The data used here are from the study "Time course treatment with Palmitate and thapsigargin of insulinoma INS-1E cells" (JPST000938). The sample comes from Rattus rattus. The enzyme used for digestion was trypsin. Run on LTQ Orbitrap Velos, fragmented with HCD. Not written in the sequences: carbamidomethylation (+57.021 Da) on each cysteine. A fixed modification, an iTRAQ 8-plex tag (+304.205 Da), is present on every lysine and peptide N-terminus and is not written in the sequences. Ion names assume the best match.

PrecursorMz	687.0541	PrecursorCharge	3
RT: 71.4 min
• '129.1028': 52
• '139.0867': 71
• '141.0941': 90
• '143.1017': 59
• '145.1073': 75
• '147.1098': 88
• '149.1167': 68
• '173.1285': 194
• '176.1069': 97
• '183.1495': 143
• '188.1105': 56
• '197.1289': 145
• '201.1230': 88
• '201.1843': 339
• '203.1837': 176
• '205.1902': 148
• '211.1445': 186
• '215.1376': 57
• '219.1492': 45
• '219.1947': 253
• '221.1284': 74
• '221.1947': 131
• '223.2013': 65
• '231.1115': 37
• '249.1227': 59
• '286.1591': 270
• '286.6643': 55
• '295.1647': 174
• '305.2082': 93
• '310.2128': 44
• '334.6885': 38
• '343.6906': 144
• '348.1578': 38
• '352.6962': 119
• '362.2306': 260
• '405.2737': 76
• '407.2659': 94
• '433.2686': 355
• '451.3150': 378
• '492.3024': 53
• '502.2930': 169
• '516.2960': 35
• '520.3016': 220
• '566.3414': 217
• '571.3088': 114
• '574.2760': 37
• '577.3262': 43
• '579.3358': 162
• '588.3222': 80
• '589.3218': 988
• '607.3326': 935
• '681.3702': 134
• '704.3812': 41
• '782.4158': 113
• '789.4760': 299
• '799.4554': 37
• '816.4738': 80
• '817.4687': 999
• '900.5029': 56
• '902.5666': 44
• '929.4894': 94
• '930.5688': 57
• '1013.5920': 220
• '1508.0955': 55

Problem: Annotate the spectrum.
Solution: int TV-CO (173.1285), int PL-CO (183.1495), int IT-H2O (197.1289), int TV (201.1230), int PL (211.1445), int IT (215.1376), int FT-CO (221.1284), int FT-H2O (231.1115), int FT (249.1227), tag ion (305.2082), b1 (362.2306), a2 (405.2737), b2 (433.2686), y1 (451.3150), a3 (492.3024), b3-H2O (502.2930), b3 (520.3016), y2 (566.3414), a4 (579.3358), b4-H2O (589.3218), b4 (607.3326), y3 (681.3702), b5 (704.3812), y4 (782.4158), a6 (789.4760), b6-H2O (799.4554), b6 (817.4687), y5 (929.4894), b8-H2O (1013.5920)

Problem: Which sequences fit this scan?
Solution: GASSPLITVFTDDK
Assignment confidence: almost certain